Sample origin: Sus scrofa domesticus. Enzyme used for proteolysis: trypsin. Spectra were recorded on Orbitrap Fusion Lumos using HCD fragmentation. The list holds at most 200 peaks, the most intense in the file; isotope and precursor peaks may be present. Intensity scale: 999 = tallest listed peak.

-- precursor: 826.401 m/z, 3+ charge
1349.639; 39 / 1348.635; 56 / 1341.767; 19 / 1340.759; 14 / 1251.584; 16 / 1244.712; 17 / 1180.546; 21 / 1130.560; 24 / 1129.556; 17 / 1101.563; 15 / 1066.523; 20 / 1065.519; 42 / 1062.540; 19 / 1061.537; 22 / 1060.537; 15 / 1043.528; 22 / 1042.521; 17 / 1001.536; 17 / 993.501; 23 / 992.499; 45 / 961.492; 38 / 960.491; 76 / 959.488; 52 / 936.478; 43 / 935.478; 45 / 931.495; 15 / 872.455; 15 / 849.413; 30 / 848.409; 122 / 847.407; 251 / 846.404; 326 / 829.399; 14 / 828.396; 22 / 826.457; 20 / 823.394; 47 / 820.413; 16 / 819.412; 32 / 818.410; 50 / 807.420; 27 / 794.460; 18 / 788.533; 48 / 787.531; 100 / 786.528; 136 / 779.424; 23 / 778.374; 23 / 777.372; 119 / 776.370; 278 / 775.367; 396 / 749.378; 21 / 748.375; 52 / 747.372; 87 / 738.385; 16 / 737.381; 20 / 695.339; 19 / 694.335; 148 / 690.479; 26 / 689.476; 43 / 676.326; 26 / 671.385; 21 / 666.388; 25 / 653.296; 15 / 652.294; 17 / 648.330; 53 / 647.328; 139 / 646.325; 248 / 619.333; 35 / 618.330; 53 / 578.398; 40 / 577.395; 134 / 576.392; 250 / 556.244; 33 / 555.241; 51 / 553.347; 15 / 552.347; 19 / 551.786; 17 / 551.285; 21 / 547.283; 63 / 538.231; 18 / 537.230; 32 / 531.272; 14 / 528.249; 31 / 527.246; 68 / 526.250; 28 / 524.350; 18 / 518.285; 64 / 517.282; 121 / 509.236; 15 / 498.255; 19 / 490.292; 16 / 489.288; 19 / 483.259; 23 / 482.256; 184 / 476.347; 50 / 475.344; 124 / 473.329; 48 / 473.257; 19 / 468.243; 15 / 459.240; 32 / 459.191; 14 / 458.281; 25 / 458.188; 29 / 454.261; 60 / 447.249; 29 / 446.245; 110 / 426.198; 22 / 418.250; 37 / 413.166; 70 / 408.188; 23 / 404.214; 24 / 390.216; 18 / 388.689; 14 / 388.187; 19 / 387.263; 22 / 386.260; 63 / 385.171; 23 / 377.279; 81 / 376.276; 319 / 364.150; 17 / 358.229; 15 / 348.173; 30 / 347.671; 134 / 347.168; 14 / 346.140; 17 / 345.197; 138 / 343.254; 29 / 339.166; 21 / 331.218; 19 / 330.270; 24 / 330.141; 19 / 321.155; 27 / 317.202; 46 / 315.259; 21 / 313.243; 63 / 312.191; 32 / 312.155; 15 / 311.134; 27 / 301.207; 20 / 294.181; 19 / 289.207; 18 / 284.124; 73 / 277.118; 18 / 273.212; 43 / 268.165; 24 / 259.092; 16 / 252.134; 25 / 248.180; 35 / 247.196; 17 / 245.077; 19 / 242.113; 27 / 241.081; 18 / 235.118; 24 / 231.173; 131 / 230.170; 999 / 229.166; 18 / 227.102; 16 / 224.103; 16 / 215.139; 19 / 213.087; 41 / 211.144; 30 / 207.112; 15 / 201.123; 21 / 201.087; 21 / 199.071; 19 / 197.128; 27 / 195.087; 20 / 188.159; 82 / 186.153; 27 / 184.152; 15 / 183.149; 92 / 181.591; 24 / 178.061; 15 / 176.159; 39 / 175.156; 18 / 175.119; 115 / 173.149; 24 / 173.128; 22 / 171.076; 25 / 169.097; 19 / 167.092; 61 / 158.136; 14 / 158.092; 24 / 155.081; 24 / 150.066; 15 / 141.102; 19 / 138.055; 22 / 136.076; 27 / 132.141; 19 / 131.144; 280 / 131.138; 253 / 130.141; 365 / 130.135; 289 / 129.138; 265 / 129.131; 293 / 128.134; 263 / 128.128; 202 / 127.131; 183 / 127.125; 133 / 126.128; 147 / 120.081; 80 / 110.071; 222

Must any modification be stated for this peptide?
Yes. Modification list: a TMT 6/10/11-plex tag on the N-terminus.

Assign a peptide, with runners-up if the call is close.
(tmt)-DHPDLQGHPADEIFESIGDR (0.99)

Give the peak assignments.
intact tag 230.17
reporter 130.14
reporter 129.13
reporter 130.14
reporter 131.14
reporter 129.14
reporter 128.13
reporter 131.14
imm(H) 110.07
reporter 128.13
b2 482.26
reporter 127.13
b4 694.34
reporter 126.13
b1 345.20
b4²⁺ 347.67
reporter 127.13
intact tag+i 231.17
y1 175.12
imm(F) 120.08
int. PAD 284.12
int. PADE 413.17
y5 547.28
a2 454.26
y12 1348.64
y7 823.39
a1 317.20
b6 935.48
b7 992.50
b6+i 936.48
y9 1065.52
y12+i 1349.64
b6-H2O²⁺ 459.24
b4²⁺+i 348.17
int. PADEI 526.25
b5 807.42
y6 676.33
b5²⁺ 404.21
y1-NH3 158.09
b7+i 993.50
b2+i 483.26
a5 779.42
y10 1180.55
y9+i 1066.52
reporter+i 132.14
b4+i 695.34
y3-NH3 330.14
int. FES 364.15
int. FES-H2O 346.14
b8 1129.56
y11 1251.58
a8 1101.56
b6²⁺ 468.24
y3 347.17
Probably mixed in: (tmt)-SEAEEAITSFNGHK(tmt)PPGSSEPITVK(tmt), 4+, precursor 825.70. Ions: y1 376.28, b2 446.25, y2 475.34, b3 517.28, y3 576.39, b4 646.33, y4 689.48, b5 775.37, y5 786.53, b6 846.40, b7 959.49, b8 1060.54, y11 1340.76